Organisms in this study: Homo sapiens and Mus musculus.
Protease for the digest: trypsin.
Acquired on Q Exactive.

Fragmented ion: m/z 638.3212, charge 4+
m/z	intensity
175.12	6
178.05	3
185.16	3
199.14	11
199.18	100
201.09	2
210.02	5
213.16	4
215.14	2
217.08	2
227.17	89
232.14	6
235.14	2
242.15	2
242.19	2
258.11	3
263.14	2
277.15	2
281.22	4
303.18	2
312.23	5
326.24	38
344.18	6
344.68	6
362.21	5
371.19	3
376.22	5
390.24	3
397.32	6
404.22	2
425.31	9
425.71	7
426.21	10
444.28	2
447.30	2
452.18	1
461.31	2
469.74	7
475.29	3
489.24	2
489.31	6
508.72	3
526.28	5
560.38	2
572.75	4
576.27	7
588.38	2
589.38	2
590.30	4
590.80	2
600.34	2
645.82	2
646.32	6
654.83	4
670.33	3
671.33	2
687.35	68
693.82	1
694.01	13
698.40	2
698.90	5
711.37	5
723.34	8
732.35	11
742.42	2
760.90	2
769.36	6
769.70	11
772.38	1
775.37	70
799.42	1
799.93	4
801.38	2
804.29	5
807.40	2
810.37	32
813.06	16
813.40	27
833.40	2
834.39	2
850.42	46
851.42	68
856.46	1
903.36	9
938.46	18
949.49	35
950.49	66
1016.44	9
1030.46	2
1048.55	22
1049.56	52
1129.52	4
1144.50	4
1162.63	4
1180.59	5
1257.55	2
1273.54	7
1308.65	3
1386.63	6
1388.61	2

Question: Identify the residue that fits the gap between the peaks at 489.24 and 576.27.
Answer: The two peaks differ by 87.03; this matches serine (S), residue mass 87.03.

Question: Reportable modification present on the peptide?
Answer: Yes, the following: carbamidomethylation on C8.

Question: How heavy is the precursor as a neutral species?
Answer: The neutral mass is 2549.256 Da, from (m/z − 1.00728) × 4.

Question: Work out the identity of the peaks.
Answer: {"y1": 175.12, "a2": 199.18, "b2": 227.17, "y2": 232.14, "int(IQE)": 371.19, "y8^2": 469.74, "y4": 489.24, "y9^2": 526.28, "y5": 576.27, "y10^2": 590.80, "y11-H2O^2": 645.82, "y11-NH3^2": 646.32, "y11^2": 654.83, "y18^3": 694.01, "y12^2": 711.37, "y6": 723.34, "y19^3": 732.35, "y13^2": 760.90, "y20^3": 775.37, "y7": 810.37, "y21^3": 813.06, "y21^3 M+1": 813.40, "y8": 938.46, "b9": 1030.46, "b10": 1129.52, "y10": 1180.59, "y11": 1308.65}

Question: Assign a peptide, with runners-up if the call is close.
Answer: LIEDGRGC(+57.02)EVIQEIKSFSQEGR
ID confidence: 99%
Probable co-eluting peptide: LLVVYPWTQR, charge 2, m/z 637.87; its peaks: y2 303.18, b3 326.24, y3 404.22, b4 425.31, b5 588.38, y4 590.30, y5 687.35, y6 850.42, y7 949.49, y8 1048.55